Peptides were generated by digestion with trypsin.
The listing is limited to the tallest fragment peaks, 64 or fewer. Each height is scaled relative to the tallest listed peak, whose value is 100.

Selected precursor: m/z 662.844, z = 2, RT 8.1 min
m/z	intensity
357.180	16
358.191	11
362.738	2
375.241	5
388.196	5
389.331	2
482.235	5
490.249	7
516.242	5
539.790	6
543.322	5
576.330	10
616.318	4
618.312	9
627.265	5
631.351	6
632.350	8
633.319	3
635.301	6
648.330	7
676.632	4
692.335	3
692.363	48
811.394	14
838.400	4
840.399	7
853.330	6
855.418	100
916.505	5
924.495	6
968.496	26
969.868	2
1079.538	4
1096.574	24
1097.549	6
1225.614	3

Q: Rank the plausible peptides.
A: VEQLYTTDSIR
Match probability: 99%
Alternatives: -

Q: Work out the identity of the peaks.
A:
357.18	b3
375.24	y3
539.79	y9-H2O(2+)
633.32	b5
692.36	y6
838.40	y7-NH3
855.42	y7
968.50	y8
1079.54	y9-NH3
1096.57	y9
1225.61	y10

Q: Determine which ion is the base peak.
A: m/z 855.418 = y7; the last 7 residues (YTTDSIR), charge 1+.